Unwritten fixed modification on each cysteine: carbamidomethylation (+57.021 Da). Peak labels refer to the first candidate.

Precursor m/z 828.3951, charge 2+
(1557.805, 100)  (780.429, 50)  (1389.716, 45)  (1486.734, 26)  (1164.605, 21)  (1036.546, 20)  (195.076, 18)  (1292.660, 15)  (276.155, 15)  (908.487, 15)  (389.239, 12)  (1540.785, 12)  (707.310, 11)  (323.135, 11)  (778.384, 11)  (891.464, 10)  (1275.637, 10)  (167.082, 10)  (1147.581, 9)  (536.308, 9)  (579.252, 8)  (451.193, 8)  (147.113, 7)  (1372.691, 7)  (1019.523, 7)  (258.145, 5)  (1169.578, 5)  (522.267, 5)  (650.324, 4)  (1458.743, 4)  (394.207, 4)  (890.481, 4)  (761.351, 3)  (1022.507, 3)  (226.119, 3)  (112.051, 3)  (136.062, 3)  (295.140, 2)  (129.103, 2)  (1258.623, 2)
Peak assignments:
| m/z | ion |
|---|---|
| 780.429 | y6 |
| 1389.716 | y11 |
| 1164.605 | y9 |
| 1036.546 | y8 |
| 1292.660 | y10 |
| 276.155 | y2 |
| 908.487 | y7 |
| 389.239 | y3 |
| 778.384 | b7-H3PO4 |
| 891.464 | y7-NH3 |
| 1275.637 | y10-NH3 |
| 1147.581 | y9-NH3 |
| 536.308 | y4 |
| 147.113 | y1 |
| 1372.691 | y11-NH3 |
| 1019.523 | y8-NH3 |
| 258.145 | y2-H2O |
| 1169.578 | b10-H3PO4 |
| 522.267 | b5-H3PO4 |
| 650.324 | b6-H3PO4 |
| 1458.743 | y12-H3PO4 |
| 394.207 | b4-H3PO4 |
| 890.481 | y7-H2O |
| 1022.507 | b9-H3PO4 |
| 226.119 | int PQ |
| 129.103 | y1-H2O |
ID: VS(+79.97)PQQQQPFFIEK
Confidence: 0.99
Competing matches: -
Mods: phosphorylation on S2; Molecular formula: C73H111N18O24P; Calculated monoisotopic mass: 1654.7756 Da; Mass error: +0.0 ppm; Cleavages seen: 10 of 12; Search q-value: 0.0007; Species: Exaiptasia diaphana

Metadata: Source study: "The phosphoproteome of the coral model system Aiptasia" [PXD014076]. Organism of origin: Exaiptasia diaphana. Conditions of this sample: material: whole anemones; extract: TiO2 phosphopeptide enrichment after high pH fractionation. Proteins were subjected to digestion with trypsin. The peak lists were processed by MaxQuant, which moves fragments of known charge to their 1+ m/z.